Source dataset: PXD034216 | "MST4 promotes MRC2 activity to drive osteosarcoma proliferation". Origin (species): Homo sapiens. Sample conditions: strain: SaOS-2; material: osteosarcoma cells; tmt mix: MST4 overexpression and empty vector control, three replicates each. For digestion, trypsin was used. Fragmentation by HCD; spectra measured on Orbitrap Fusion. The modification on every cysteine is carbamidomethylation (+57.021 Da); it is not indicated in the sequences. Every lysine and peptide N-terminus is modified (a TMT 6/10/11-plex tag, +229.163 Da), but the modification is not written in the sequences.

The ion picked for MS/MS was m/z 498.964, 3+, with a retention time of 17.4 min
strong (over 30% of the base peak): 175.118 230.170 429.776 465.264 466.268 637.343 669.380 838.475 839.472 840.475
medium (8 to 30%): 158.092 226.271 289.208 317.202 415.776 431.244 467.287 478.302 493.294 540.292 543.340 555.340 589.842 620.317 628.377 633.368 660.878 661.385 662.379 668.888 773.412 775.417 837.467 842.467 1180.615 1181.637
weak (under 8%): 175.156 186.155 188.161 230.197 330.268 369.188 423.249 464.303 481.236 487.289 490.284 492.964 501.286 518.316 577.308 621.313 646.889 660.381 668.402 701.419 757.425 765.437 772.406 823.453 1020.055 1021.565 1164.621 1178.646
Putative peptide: SPSKPPGPNR [very strong]
Mods: only the fixed ones
Elemental formula: C60[13C]8H113N17[15N]2O18
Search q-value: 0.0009
From protein: Ras-responsive element-binding protein 1 (RREB1, Q92766)
Protein positions: 42-51
Assigned peaks:
| m/z | ion |
|---|---|
| 230.170 | whole tag |
| 429.776 | b4++ |
| 175.118 | y1 |
| 637.343 | y6 |
| 589.842 | y9++ |
| 317.202 | b1 |
| 555.340 | b7++ |
| 289.208 | a1 |
| 661.385 | b9++ 13C |
| 620.317 | y6-NH3 |
| 493.294 | p-NH3+++ |
| 660.878 | b9++ |
| 540.292 | y5 |
| 158.092 | y1-NH3 |
| 478.302 | b5++ |
| 518.316 | b6-NH3++ |
| 369.188 | y3-NH3 |
| 501.286 | b3 |
| 492.964 | p-H2O+++ |